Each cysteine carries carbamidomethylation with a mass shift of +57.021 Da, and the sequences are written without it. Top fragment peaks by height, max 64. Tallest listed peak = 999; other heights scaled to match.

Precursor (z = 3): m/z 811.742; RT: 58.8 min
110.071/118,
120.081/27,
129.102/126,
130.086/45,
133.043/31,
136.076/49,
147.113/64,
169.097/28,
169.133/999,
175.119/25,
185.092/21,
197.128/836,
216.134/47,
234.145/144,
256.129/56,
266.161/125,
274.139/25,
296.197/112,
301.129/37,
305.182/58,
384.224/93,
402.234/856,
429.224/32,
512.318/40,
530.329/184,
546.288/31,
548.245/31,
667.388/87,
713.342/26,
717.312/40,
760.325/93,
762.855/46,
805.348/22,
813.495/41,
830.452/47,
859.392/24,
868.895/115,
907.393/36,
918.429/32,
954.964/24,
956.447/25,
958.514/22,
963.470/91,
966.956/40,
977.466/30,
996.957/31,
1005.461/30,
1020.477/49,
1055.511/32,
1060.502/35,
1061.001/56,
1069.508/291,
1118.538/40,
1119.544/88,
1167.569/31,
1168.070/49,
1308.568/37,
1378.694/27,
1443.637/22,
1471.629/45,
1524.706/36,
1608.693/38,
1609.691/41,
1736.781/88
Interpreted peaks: imm(H) 110.071; imm(F) 120.081; y1-H2O 129.102; y1-NH3 130.086; imm(C(cam)) 133.043; imm(Y) 136.076; y1 147.113; internal PA 169.097; a2 169.133; b2 197.128; y2-H2O 216.134; y2 234.145; internal PAS 256.129; internal HK 266.161; b3 296.197; internal YH 301.129; y3 305.182; y4-H2O 384.224; y4 402.234; internal YHK 429.224; y5-H2O 512.318; y5 530.329; internal DERF 548.245; y6 667.388; y17+++ 713.342; internal PDERFD 760.325; y7 830.452; y15-NH3++ 954.964; y8 958.514; y15++ 963.470; b9 1055.511; y17-H2O++ 1060.502; y17-NH3++ 1061.001; y17++ 1069.508; y9 1118.538; y19++ 1167.569; y19++ M+1 1168.070; y11 1378.694
Call: VPVPDERFDFLCQYHKPASK - almost certain, 99%
Modified residues: only the fixed ones
Molecular formula: C111H165N29O31S
Theoretical neutral mass: 2432.1947 Da
Matched intensity: 83%
From protein: Obg-like ATPase 1 (OLA1, Q9NTK5)
Position in protein: 64-83
Protein's organism: Homo sapiens
Precursor neutral mass: 2432.204 Da
Order not fixed by the main ion series: P4-D5, E6-D9, F10-L11

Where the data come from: The specimen is from Homo sapiens. Recorded for this sample: clinical group: histologically normal; time: adult; material: rectum; extract: basic reversed-phase peptide fractionation; method: basic reversed-phase fractionation, LTQ Orbitrap Elite; fraction: 20. Proteolysis was carried out with trypsin. The peptide ions were fragmented by HCD.